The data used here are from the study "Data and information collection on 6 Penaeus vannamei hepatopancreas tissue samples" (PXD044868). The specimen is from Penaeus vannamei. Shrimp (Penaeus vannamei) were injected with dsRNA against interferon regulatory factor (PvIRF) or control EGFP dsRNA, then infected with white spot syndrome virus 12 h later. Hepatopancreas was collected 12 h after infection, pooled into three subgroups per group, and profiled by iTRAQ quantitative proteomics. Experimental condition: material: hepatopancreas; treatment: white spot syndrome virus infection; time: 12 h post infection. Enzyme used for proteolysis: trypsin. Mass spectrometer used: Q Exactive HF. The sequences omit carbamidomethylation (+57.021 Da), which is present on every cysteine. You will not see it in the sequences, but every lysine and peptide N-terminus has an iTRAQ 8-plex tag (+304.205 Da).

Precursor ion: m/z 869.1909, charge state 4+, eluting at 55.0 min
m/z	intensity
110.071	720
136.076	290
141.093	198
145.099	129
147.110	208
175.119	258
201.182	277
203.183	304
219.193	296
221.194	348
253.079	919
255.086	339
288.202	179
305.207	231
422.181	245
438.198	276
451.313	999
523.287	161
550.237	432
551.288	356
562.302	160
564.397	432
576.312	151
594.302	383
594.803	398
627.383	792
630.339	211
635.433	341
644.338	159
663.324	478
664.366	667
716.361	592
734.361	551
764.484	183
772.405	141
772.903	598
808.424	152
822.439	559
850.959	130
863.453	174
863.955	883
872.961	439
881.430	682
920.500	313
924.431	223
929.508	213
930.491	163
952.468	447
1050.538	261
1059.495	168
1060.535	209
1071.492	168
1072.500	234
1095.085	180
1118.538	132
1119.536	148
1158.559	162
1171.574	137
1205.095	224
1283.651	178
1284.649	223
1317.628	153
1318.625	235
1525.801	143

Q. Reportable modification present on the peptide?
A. Modifications to report: none.

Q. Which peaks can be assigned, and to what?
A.
136.076: imm(Y)
175.119: y1
422.181: y3
550.237: y4
630.339: b5^2
663.324: y5
716.361: b7^2
734.361: y6
772.903: b8^2
822.439: b9^2
863.955: b10-H2O^2
872.961: b10^2
881.430: y7
920.500: b11-H2O^2
929.508: b11^2
952.468: y8
1205.095: b16^2

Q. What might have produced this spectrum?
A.
- YKDEDGDLVTIFDSSDLAFAIQCSR (99%)

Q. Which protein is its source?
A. PB1 domain-containing protein (C7M84_013130, A0A3R7M6U5), residues 129 to 153.

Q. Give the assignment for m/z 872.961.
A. The ion b10^2 gives the peak at m/z 872.961; it corresponds to the first 10 residues (YKDEDGDLVT), charge 2+.

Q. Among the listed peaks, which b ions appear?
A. b5, b7, b8, b9, b10, b11 and b16.